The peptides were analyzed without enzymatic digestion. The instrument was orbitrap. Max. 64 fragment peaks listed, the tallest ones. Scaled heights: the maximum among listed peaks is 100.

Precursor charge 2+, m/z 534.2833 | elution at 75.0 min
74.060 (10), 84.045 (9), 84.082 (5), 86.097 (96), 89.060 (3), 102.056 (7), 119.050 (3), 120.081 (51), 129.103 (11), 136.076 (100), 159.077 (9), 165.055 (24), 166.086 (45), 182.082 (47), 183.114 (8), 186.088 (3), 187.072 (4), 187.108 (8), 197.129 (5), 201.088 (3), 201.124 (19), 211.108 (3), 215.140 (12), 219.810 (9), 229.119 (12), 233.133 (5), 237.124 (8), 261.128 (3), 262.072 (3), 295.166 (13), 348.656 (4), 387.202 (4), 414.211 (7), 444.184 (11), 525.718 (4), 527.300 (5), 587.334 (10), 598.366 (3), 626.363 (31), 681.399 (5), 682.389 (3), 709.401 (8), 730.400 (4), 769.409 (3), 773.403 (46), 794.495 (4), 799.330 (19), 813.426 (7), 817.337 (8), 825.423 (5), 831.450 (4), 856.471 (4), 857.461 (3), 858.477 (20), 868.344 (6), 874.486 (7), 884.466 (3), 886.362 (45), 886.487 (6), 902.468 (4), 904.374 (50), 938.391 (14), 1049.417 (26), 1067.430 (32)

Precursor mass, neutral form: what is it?
It is 1066.552 Da, since (m/z − 1.00728) × 2 gives that value.

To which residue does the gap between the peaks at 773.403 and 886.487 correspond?
The spacing of 113.084 matches leucine or isoleucine (L/I), whose residue mass is 113.084.

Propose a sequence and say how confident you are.
- DAARLVM[Oxidation]LY (prob. 99%)

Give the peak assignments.
86.097 -> immonium L/I, 136.076 -> immonium Y, 159.077 -> a2, 182.082 -> y1, 187.072 -> b2, 295.166 -> y2, 387.202 -> b7++, 414.211 -> b4, 527.300 -> b5, 598.366 -> a6, 626.363 -> b6, 709.401 -> b7-CH4SO, 773.403 -> b7, 886.487 -> b8